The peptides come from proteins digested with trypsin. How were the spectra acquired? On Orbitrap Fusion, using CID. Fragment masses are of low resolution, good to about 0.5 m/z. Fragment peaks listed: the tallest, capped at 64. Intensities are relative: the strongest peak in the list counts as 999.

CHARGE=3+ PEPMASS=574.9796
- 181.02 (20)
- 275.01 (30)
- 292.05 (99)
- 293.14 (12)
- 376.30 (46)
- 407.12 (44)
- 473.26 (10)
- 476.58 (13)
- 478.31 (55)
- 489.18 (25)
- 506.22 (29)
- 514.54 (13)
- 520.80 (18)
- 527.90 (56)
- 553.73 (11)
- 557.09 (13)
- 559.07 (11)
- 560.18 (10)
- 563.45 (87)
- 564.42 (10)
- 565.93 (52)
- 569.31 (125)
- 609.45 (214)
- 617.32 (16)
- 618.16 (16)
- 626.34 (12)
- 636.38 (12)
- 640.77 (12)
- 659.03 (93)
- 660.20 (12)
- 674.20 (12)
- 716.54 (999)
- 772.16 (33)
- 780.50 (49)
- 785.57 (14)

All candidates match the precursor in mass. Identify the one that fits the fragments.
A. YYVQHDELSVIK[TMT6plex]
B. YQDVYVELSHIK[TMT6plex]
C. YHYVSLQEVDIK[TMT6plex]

Best fit: B
Matched fragment ions of the b and y series: 5 for A, 14 for B and 7 for C.

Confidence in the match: almost certain
Fragment annotation:
y(1)	376.30
y(7)(2+)	527.90
y(9)(2+)	659.03
y(10)(2+)	716.54
y(11)(2+)	780.50
b(2)	292.05
b(3)	407.12
b(4)	506.22
b(2)-NH3	275.01
precursor-H2O(3+)	569.31